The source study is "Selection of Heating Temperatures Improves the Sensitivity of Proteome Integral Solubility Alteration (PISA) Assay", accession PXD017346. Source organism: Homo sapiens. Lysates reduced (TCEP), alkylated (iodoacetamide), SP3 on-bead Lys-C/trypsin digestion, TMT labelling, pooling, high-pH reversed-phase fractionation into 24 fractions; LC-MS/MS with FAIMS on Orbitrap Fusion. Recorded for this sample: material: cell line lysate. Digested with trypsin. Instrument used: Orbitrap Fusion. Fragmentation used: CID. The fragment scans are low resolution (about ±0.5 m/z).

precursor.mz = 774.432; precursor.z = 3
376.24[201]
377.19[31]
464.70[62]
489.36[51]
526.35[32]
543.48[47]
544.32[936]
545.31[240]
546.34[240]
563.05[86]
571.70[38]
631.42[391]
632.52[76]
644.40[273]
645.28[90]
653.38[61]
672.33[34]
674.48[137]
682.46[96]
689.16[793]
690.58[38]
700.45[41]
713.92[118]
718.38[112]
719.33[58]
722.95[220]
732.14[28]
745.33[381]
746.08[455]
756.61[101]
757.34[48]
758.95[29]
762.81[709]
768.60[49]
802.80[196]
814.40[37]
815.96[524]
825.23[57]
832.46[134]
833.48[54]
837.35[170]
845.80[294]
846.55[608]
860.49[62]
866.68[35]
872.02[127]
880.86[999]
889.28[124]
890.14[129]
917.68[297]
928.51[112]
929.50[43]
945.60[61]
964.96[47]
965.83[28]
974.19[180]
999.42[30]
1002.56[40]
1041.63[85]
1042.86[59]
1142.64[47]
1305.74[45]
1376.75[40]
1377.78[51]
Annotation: 376.24 (y_1), 544.32 (y_3), 631.42 (y_4), 718.38 (y_5), 832.46 (y_6), 945.60 (y_7), 928.51 (b_6), 1041.63 (b_7), 1142.64 (b_8), 571.70 (b_8++), 1305.74 (b_9), 653.38 (b_9++), 689.16 (b_10++), 745.33 (b_11++), 802.80 (b_12++), 845.80 (b_13++), 889.28 (b_14++), 526.35 (y_3-H2O), 700.45 (y_5-H2O), 814.40 (y_6-H2O), 563.05 (b_8-H2O++), 644.40 (b_9-H2O++), 377.19 (y_1 isotope), 545.31 (y_3 isotope), 632.52 (y_4 isotope), 719.33 (y_5 isotope), 833.48 (y_6 isotope), 929.50 (b_6 isotope)
Top candidate: (tmt)-YSYATLITYAINSSPAK(tmt) (very high, 99%)
Mods: a TMT 6/10/11-plex tag on the N-terminus and a TMT 6/10/11-plex tag on K17 | Formula: C102[13C]8H171N21[15N]2O31 | Theoretical neutral mass: 2320.2720 Da | Share of listed intensity explained: 45% | Cleavages seen: 10 of 16 | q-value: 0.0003 | Protein: Forkhead box protein J2 (FOXJ2, Q9P0K8) | Residues: 69-85 | Taxon: Homo sapiens | Observed mass: 2320.274 Da